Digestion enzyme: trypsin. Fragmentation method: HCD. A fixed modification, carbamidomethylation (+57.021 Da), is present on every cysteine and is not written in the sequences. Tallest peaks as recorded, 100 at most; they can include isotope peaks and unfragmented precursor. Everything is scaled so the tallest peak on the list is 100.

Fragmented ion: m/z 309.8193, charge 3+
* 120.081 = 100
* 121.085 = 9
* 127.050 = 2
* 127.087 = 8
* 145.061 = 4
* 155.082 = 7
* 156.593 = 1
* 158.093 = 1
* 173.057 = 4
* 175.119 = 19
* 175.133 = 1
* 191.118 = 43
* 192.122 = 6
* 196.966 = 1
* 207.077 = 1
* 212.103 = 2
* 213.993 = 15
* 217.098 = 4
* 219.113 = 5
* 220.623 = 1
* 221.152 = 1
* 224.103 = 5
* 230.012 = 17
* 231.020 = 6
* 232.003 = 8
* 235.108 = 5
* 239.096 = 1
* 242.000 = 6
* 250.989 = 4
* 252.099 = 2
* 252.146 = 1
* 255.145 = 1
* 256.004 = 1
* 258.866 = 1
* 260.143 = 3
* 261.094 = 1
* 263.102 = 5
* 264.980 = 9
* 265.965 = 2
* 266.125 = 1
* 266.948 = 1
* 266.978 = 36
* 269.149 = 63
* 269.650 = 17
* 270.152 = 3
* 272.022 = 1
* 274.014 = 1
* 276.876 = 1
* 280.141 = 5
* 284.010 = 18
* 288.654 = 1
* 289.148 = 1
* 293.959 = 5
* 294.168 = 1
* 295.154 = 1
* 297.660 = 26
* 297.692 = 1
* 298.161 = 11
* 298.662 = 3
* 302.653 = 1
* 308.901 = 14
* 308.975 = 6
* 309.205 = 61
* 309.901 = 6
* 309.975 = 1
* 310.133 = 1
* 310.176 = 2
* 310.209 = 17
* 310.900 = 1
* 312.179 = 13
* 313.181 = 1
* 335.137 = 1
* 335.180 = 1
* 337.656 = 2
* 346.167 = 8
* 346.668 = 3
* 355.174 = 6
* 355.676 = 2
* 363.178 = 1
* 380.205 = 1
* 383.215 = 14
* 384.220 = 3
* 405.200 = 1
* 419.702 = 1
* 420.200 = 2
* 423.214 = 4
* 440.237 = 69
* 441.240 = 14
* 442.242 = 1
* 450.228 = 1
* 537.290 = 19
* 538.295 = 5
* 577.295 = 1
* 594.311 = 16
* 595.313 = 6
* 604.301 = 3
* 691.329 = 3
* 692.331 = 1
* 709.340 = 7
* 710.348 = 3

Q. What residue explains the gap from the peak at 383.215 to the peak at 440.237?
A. The match is glycine (G): gap 57.022, residue mass 57.021.

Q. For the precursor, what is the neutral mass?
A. 926.436 Da, i.e. (m/z − 1.00728) × 3.

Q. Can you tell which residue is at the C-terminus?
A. Arginine, R.

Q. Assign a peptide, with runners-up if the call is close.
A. {"AFDGPGAHR": "confident"}

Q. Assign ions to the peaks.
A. 120.08 (immonium F) | 121.09 (immonium F 13C) | 127.09 (internal-GP-CO) | 145.06 (internal-DG-CO) | 155.08 (internal-GP) | 156.59 (y2++) | 158.09 (y1-NH3) | 173.06 (internal-DG) | 175.12 (y1) | 191.12 (a2) | 192.12 (a2 13C) | 212.10 (internal-GPG) | 219.11 (b2) | 220.62 (y4++) | 235.11 (internal-FD-CO) | 263.10 (internal-FD) | 266.13 (internal-GAH) | 269.15 (y5++) | 269.65 (y5++ 13C) | 270.15 (y5++ 13C2) | 289.15 (y6-NH3++) | 294.17 (y2-H2O) | 295.15 (y2-NH3) | 297.66 (y6++) | 298.16 (y6++ 13C) | 298.66 (y6++ 13C2) | 312.18 (y2) | 313.18 (y2 13C) | 346.17 (y7-H2O++) | 346.67 (y7-H2O++ 13C) | 355.17 (y7++) | 355.68 (y7++ 13C) | 363.18 (internal-PGAH) | 383.22 (y3) | 384.22 (y3 13C) | 419.70 (y8-H2O++) | 423.21 (y4-NH3) | 440.24 (y4) | 441.24 (y4 13C) | 442.24 (y4 13C2) | 537.29 (y5) | 538.30 (y5 13C) | 594.31 (y6) | 595.31 (y6 13C) | 691.33 (y7-H2O) | 692.33 (y7-H2O 13C) | 709.34 (y7) | 710.35 (y7 13C)

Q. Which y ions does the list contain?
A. y1, y2, y3, y4, y5, y6 and y7.

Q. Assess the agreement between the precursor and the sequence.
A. A theoretical m/z of 309.8192 puts the error at +0.2 ppm.

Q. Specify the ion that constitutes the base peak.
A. m/z 120.081 is immonium F: the immonium ion of phenylalanine.